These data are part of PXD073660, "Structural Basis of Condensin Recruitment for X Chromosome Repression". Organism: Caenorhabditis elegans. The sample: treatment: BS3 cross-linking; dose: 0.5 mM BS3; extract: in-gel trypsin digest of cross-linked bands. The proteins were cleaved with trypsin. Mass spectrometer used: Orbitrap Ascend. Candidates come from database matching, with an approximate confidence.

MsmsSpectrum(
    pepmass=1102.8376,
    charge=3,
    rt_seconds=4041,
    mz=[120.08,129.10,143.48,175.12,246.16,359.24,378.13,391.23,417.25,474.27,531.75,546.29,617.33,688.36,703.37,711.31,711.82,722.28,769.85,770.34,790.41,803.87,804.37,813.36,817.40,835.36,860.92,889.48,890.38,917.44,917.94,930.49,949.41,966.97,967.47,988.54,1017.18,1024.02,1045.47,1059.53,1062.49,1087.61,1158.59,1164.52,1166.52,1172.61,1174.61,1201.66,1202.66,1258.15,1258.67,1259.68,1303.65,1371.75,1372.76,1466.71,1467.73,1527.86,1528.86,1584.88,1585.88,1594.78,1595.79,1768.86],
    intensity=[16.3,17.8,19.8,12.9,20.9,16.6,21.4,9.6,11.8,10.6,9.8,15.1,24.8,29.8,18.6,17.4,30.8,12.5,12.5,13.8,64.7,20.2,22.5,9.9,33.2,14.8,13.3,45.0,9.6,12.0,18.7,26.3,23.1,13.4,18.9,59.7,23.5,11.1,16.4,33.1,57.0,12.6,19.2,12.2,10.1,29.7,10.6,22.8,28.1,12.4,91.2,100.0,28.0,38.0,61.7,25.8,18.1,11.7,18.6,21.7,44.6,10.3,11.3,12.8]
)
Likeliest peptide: (+42.01)-QYMEQLNIFDDVSSGAYMLELEAAENGVK (confidence 75%) or other (confidence 25%)
Observed mass: 3305.491 Da
Fragment assignments: 120.08 [immonium F]; 129.10 [y1-H2O]; 378.13 [internal FDD]; 417.25 [y4]; 546.29 [y5]; 617.33 [y6]; 688.36 [y7]; 722.28 [b5]; 817.40 [y8]; 835.36 [b6]; 930.49 [y9]; 949.41 [b7]; 1045.47 [b8-NH3]; 1059.53 [y10]; 1062.49 [b8]; 1172.61 [y11]; 1303.65 [y12]; 1466.71 [y13]; 1594.78 [y15]; 1595.79 [y15 iso1]; 1768.86 [y17]